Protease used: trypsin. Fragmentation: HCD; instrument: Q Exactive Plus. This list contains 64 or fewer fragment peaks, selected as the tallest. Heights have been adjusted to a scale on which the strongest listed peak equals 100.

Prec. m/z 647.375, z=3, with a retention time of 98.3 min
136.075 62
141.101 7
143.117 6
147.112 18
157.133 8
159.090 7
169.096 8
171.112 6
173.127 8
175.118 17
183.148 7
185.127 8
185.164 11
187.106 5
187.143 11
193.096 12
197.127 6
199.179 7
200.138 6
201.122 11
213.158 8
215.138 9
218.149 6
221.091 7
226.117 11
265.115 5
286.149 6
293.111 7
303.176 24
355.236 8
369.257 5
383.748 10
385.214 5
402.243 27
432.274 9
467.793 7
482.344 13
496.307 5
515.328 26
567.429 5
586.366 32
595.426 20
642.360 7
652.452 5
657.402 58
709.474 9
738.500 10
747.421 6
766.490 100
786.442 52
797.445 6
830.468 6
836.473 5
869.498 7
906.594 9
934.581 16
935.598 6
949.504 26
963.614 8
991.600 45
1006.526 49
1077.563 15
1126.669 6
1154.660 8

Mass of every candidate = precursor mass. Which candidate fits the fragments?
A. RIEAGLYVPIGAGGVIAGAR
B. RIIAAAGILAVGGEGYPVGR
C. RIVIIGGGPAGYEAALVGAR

C. A count of matched b and y ions gives 3 for A, 3 for B and 25 for C.

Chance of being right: 0.99
Peak annotations:
175.118: y1
303.176: y3
402.243: y4
515.328: y5
586.366: y6
657.402: y7
786.442: y8
949.504: y9
1006.526: y10
1077.563: y11
369.257: b3
482.344: b4
595.426: b5
652.452: b6
709.474: b7
355.236: b7++
766.490: b8
383.748: b8++
432.274: b9++
934.581: b10
467.793: b10++
991.600: b11
496.307: b11++
1154.660: b12
642.360: b13++
286.149: y3-NH3
385.214: y4-NH3
567.429: a5
738.500: a8
1126.669: a12
141.101: int(PA-CO)
143.117: int(IG-CO)
157.133: int(AL-CO)
169.096: int(PA)
171.112: int(IG)
185.127: int(AL)
185.164: int(IV-CO)
193.096: int(GY-CO)
213.158: int(IV)
221.091: int(GY)
226.117: int(GPA)
265.115: int(YE-CO)
293.111: int(YE)
136.075: Y immonium